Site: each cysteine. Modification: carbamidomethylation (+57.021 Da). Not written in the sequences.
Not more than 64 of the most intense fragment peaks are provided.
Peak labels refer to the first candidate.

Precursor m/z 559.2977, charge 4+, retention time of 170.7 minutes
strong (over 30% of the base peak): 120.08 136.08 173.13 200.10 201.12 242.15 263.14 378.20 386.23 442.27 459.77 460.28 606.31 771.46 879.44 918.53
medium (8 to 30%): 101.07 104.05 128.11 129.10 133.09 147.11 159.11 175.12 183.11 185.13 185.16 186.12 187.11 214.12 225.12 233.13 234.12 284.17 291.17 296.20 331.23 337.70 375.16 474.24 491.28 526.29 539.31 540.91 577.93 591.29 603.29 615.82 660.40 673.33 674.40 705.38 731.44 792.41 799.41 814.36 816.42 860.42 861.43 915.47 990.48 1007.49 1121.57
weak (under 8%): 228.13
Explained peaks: y1 at 147.11 | y3 at 291.17 | y4 at 378.20 | y5 at 491.28 | y6 at 606.31 | y7 at 705.38 | y8 at 792.41 | y9 at 879.44 | y10 at 1007.49 | b2 at 201.12 | b4 at 442.27 | b5 at 539.31 | b7 at 816.42 | y1-H2O at 129.10 | y9-H2O at 861.43 | y10-NH3 at 990.48 | y12-H2O++ at 615.82 | b2-H2O at 183.11 | b3-H2O at 296.20 | b7-NH3 at 799.41 | a2 at 173.13 | internal SV-CO at 159.11 | internal NV-CO at 186.12 | internal SV at 187.11 | internal AQ at 200.10 | internal NV at 214.12 | internal LQ at 242.15 | internal PYN at 375.16 | internal PYNV at 474.24 | internal PYNVAQ at 673.33 | Imm-Q at 101.07 | Imm-Y at 136.08
Top hit: VTLQPYNVAQLQSSVDLSGSK
Confidence: secure
Elemental formula: C97H160N26O34
Precursor error: +1.2 ppm
Backbone bonds with an ion: 13 of 20
Protein: IgGFc-binding protein (FCGBP, Q9Y6R7)
Position in protein: 193-213
Order not fixed by the main ion series: V1-T2, L3-Q4, Y6-N7, V8-L11, G19-S20

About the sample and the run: Organism(s): Homo sapiens. Peptides were produced with trypsin as the protease. The peptide ions were fragmented by HCD.